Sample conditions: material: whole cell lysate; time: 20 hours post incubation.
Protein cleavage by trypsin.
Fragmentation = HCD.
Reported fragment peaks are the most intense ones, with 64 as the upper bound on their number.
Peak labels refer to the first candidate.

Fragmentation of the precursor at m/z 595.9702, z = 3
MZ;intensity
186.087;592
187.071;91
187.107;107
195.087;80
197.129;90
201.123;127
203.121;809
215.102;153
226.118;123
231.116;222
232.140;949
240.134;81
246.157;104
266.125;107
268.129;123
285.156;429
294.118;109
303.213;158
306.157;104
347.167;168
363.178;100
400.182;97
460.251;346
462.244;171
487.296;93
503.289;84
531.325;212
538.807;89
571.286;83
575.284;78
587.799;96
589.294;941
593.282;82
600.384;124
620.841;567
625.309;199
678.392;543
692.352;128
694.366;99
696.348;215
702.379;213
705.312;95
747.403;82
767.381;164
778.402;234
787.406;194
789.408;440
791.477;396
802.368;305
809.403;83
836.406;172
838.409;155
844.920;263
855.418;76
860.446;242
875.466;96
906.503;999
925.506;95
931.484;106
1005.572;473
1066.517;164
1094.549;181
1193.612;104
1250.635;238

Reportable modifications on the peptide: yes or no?
None to report.

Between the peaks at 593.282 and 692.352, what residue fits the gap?
Spacing 99.070 -> valine (V), residue mass 99.068.

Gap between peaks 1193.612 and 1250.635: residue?
The two peaks differ by 57.023; this matches glycine (G), residue mass 57.021.

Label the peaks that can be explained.
232.140: y2 +GR, 347.167: y3 +D, 460.251: y4 +I, 589.294: y5 +E, 702.379: y6 +I, 789.408: y7 +S, 860.446: y8 +A, 931.484: y9 +A, 1094.549: y10 +Y, 1193.612: y11 +V, 1250.635: y12 +G, 778.402: y15++ +PAH, 231.116: b2 +MV, 593.282: b6, 692.352: b7 +V, 855.418: b8 +Y, 571.286: y5-H2O, 1066.517: b11-H2O, 203.121: a2, 266.125: internal-AHG, 306.157: internal-PAH, 363.178: internal-PAHG, 462.244: internal-PAHGV, 625.309: internal-PAHGVY

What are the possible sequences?
MVPAHGVYAASIEIDGR [confident, 99%]

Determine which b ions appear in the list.
b2, b6, b7 and b8.

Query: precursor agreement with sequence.
Using the theoretical m/z of 595.9699, one obtains an error of +0.5 ppm.

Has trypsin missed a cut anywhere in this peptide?
Zero missed sites.

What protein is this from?
Riboflavin biosynthesis protein (ribF, Q8KFS8), residues 231 to 247.